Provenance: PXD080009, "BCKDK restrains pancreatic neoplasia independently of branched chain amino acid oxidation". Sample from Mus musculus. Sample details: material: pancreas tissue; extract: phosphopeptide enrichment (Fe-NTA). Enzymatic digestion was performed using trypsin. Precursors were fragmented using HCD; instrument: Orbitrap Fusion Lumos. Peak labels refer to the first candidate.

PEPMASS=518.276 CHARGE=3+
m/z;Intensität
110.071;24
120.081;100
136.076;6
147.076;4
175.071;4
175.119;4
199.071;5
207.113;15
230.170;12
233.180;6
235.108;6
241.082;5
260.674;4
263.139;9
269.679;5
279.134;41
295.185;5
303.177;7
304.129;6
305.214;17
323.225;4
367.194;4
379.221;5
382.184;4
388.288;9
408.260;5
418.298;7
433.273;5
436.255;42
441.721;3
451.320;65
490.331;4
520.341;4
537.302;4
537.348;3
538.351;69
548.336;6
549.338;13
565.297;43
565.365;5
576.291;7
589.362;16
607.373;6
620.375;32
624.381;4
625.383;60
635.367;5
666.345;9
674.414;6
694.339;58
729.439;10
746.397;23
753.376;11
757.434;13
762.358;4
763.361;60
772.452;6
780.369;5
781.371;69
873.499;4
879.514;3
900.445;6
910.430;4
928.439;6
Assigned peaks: 451.320 (y1 +K(tmtpro)) | 538.351 (y2 +S) | 269.679 (y2 2+) | 625.383 (y3 +S) | 772.452 (y4 +F) | 436.255 (b1 +(tmtpro)-M) | 565.297 (b2 +E) | 694.339 (b3 +E) | 781.371 (b4 +S) | 928.439 (b5 +F) | 520.341 (y2-H2O) | 260.674 (y2-H2O 2+) | 607.373 (y3-H2O) | 763.361 (b4-H2O) | 910.430 (b5-H2O) | 408.260 (a1) | 537.302 (a2) | 666.345 (a3) | 753.376 (a4) | 900.445 (a5) | 147.076 (internal SS-CO) | 175.071 (internal SS) | 207.113 (internal SF-CO) | 235.108 (internal SF) | 120.081 (imm F) | 305.214 (intact tag)
Putative peptide: (tmtpro)-MEESFSSK(tmtpro)
Probability correct: 99%
Mods: a TMTpro tag on the N-terminus and a TMTpro tag on K8; Molecular formula: C55[13C]14H111N11[15N]4O22S; Share of listed intensity explained: 67%; From protein: Lamina-associated polypeptide 2, isoforms beta/delta/epsilon/gamma (Tmpo, Q61029); Position in protein: 381-388; Species: Mus musculus; Measured neutral mass: 1551.806 Da; Residues the ladder does not order: none